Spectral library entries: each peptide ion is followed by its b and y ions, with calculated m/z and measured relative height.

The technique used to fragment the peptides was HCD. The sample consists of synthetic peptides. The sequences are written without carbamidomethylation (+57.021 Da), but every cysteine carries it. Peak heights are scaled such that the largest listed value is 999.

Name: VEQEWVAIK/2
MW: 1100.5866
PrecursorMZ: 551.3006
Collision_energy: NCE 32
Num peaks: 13
147.113 491 y1
229.118 824 b2
260.197 301 y2
308.694 32 y5(2+)
331.234 888 y3
430.302 491 y4
437.245 48 y7(2+)
616.382 602 y5
672.299 63 b5
745.424 587 y6
842.404 32 b7
873.483 999 y7
1002.525 444 y8

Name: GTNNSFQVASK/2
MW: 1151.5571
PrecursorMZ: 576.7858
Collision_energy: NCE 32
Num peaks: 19
147.113 280 y1
159.076 280 b2
234.145 709 y2
273.119 50 b3
305.182 999 y3
387.162 70 b4
404.250 559 y4
440.730 20 y8(2+)
474.194 70 b5
497.751 30 y9(2+)
532.309 380 y5
548.275 20 y10(2+)
621.263 10 b6
679.377 789 y6
766.409 759 y7
848.390 20 b8
880.452 450 y8
919.427 20 b9
994.495 290 y9

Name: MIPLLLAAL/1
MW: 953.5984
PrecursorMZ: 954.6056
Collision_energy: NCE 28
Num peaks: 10
203.139 30 y2
245.132 100 b2
342.185 170 b3
387.260 40 y4
455.269 589 b4
500.344 40 y5
568.353 999 b5
681.437 420 b6
752.474 310 b7
823.511 240 b8

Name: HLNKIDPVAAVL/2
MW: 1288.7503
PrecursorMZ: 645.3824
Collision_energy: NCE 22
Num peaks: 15
231.170 50 y2
251.150 40 b2
373.245 10 y4
459.264 30 b8(2+)
494.782 100 b9(2+)
530.301 649 b10(2+)
569.366 50 y6
579.835 999 b11(2+)
606.372 20 b5
721.399 70 b6
917.520 40 b8
988.557 30 b9
1039.615 40 y10
1059.595 50 b10
1152.699 10 y11

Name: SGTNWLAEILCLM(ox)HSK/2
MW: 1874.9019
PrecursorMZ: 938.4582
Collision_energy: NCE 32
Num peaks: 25
145.061 50 b2
147.113 20 y1
234.145 110 y2
246.108 110 b3
360.151 240 b4
371.204 340 y3
518.239 490 y4
546.231 390 b5
609.305 20 y10(2+)
631.323 240 y5
659.315 120 b6
665.846 30 y11(2+)
730.352 90 b7
758.886 70 y12(2+)
791.354 400 y6
815.908 30 y13(2+)
859.394 100 b8
866.431 30 y14(2+)
904.438 490 y7
972.479 70 b9
1017.522 330 y8
1146.565 470 y9
1217.602 999 y10
1330.686 569 y11
1516.765 100 y12

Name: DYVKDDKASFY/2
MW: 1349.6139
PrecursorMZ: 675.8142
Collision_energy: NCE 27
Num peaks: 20
182.081 320 y1
279.098 999 b2
329.150 440 y2
378.166 170 b3
416.182 60 y3
487.235 280 y8(2+)
511.743 130 b9(2+)
536.769 330 y9(2+)
585.277 230 b10(2+)
615.314 90 y5
618.301 200 y10(2+)
621.288 80 b5
730.341 100 y6
736.315 110 b6
845.368 390 y7
864.410 110 b7
935.447 170 b8
973.463 769 y8
1022.479 220 b9
1072.531 240 y9

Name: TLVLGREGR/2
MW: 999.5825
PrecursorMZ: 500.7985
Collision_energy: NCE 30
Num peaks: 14
175.119 440 y1
215.139 999 b2
232.140 500 y2
314.207 250 b3
344.198 160 y6(2+)
361.183 40 y3
393.733 290 y7(2+)
450.275 190 y8(2+)
574.306 190 y5
640.414 60 b6
687.390 200 y6
769.457 829 b7
786.458 200 y7
826.478 40 b8